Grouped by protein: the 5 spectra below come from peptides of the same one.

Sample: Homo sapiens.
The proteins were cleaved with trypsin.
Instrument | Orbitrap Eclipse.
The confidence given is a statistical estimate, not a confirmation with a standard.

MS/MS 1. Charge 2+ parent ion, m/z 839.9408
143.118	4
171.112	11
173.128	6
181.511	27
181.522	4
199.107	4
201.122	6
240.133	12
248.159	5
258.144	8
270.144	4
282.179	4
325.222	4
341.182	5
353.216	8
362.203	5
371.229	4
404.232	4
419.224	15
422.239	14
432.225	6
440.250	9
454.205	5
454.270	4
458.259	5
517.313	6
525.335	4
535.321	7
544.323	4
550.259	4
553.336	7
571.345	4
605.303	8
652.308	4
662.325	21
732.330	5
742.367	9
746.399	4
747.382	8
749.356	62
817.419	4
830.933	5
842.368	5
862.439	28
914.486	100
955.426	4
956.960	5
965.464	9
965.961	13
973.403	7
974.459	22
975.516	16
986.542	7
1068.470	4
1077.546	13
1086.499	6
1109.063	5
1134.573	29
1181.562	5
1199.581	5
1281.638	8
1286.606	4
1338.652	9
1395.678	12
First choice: LGIGGFGYPAMAAINAR - firm, 99%
Ion assignments: 143.118 a2, 171.112 b2, 544.323 y5, 746.399 y7, 747.382 b8-H2O, 830.933 p-H2O^2, 862.439 b9, 914.486 y9, 1077.546 y10, 1134.573 y11, 1281.638 y12, 1338.652 y13, 1395.678 y14

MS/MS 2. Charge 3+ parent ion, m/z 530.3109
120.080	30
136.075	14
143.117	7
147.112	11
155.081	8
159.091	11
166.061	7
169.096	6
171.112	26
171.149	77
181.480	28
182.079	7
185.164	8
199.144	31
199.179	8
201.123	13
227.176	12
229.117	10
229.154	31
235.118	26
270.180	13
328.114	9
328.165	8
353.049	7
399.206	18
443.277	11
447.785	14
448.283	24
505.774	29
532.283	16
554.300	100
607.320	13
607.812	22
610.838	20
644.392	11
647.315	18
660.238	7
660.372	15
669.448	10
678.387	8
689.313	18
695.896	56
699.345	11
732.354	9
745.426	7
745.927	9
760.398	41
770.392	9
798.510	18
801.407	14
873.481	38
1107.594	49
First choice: VVAVLPHILDTGAAGR - firm, 99%
Ion assignments: 143.117 internal VA-CO, 171.112 internal VA, 171.149 a2, 199.144 b2, 199.179 internal IL-CO, 201.123 internal LD-CO, 227.176 internal IL, 229.117 internal LD, 235.118 internal PH, 270.180 b3, 505.774 y10^2, 532.283 y6, 554.300 y11^2, 610.838 y12^2, 647.315 y7, 660.372 y13^2, 695.896 y14^2, 745.426 y15^2, 745.927 y15^2 isotope, 760.398 y8, 873.481 y9, 1107.594 y11

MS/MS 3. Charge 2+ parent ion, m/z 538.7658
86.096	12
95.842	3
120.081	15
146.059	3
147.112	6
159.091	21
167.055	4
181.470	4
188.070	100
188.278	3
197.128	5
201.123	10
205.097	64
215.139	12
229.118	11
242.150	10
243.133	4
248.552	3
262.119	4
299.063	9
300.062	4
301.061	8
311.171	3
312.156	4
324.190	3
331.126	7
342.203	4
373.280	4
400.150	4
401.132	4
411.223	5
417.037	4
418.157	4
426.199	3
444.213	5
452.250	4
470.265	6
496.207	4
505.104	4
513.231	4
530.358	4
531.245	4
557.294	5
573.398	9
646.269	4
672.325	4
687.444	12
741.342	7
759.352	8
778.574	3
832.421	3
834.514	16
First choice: EVIQSDSLW - firm, 99%
Ion assignments: 86.096 immonium L/I, 159.091 immonium W, 201.123 a2, 205.097 y1, 229.118 b2, 324.190 b3-H2O, 331.126 internal QSD, 342.203 b3, 418.157 internal QSDS, 452.250 b4-H2O, 470.265 b4, 557.294 b5, 672.325 b6, 741.342 b7-H2O, 759.352 b7

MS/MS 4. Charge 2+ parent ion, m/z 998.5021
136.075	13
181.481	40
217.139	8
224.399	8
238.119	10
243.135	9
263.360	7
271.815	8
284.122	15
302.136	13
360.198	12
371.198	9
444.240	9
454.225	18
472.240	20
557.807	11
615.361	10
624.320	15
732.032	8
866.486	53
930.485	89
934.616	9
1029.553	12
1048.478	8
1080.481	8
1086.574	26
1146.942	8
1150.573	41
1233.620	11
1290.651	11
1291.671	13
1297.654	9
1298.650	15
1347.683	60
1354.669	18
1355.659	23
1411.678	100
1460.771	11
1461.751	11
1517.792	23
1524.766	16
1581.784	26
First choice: ETALGIGGFGYPAM(ox)AAINAR - firm, 99%
Ion assignments: 136.075 immonium Y, 284.122 b3-H2O, 302.136 b3, 360.198 y3, 454.225 b5-H2O, 472.240 b5, 615.361 y6, 866.486 y9-CH4SO, 930.485 y9, 1029.553 y10-CH4SO, 1086.574 y11-CH4SO, 1150.573 y11, 1297.654 y12, 1347.683 y14-CH4SO, 1354.669 y13, 1411.678 y14, 1460.771 y15-CH4SO, 1517.792 y16-CH4SO, 1524.766 y15, 1581.784 y16

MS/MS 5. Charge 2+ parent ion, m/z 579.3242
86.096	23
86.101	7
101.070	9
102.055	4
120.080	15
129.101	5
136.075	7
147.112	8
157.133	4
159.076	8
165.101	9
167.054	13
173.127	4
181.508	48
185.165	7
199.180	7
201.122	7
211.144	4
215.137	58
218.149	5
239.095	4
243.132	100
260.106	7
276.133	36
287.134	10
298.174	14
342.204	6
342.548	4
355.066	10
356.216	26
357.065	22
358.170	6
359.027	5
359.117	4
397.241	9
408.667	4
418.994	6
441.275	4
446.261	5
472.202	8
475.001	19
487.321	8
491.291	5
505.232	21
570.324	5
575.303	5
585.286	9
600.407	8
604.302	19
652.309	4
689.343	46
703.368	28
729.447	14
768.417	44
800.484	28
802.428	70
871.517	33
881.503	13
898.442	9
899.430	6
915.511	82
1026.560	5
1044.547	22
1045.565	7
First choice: LEIINEDIAK - firm, 99%
Ion assignments: 86.096 immonium L/I, 102.055 immonium E, 129.101 y1-H2O, 147.112 y1, 201.122 y2-NH3, 215.137 a2, 218.149 y2, 243.132 b2, 356.216 b3, 359.117 internal NED, 446.261 y4, 472.202 internal INED, 570.324 p-H2O^2, 575.303 y5, 689.343 y6, 802.428 y7, 915.511 y8, 1044.547 y9

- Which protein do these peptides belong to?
  Protein disulfide-isomerase A6 (PDIA6, Q15084).

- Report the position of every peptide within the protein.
  EVIQSDSLW (38-46), LEIINEDIAK (279-288), VVAVLPHILDTGAAGR (298-313), ETALGIGGFGYPAMAAINAR (346-365), LGIGGFGYPAMAAINAR (349-365).

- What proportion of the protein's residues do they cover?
  The peptides cover 55 of the 440 residues, i.e. 12%.